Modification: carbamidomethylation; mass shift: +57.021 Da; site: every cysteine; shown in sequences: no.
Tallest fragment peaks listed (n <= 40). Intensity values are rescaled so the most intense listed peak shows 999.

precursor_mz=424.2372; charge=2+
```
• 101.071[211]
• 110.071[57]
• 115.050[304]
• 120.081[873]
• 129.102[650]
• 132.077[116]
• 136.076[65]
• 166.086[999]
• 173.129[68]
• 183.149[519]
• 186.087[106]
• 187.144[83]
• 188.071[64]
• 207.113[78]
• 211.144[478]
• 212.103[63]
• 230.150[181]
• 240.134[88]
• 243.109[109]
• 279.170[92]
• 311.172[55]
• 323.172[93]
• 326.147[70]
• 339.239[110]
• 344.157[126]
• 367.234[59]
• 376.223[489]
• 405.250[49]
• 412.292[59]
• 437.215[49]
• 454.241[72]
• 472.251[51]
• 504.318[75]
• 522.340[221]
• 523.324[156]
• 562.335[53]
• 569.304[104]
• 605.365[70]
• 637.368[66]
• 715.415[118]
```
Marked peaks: 166.086 (y1) | 279.170 (y2) | 376.223 (y3) | 504.318 (y4) | 605.365 (y5) | 115.050 (b2) | 243.109 (b3) | 344.157 (b4) | 472.251 (b5) | 569.304 (b6) | 715.415 (y6-H2O) | 326.147 (b4-H2O) | 454.241 (b5-H2O) | 183.149 (int(PI-CO)) | 186.087 (int(GQ)) | 211.144 (int(PI)) | 230.150 (int(TK)) | 339.239 (int(KPI)) | 101.071 (imm Q) | 120.081 (imm F)
Sequence: GGQTKPIF
P(correct): 0.99
Other candidates: none in contention
Formula: C39H62N10O11
Theoretical neutral mass: 846.4600 Da
Precursor error: -0.1 ppm
Intensity explained: 70%
Precursor neutral mass: 846.460 Da

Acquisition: The specimen is from Caenorhabditis elegans. Sample details: strain: syp-4::ha(ie29); gfp::cosa-1(meIs8); genotype: HA-tagged SYP-4, GFP-tagged COSA-1; material: meiotic nuclei from germline; time: young adult (48 hours after L1); medium: peptone-enriched nematode growth medium with E. coli OP50; treatment: bait: anti-HA antibody (SYP-4::HA); extract: anti-HA immunoprecipitation, in-gel digestion. The protease here was chymotrypsin.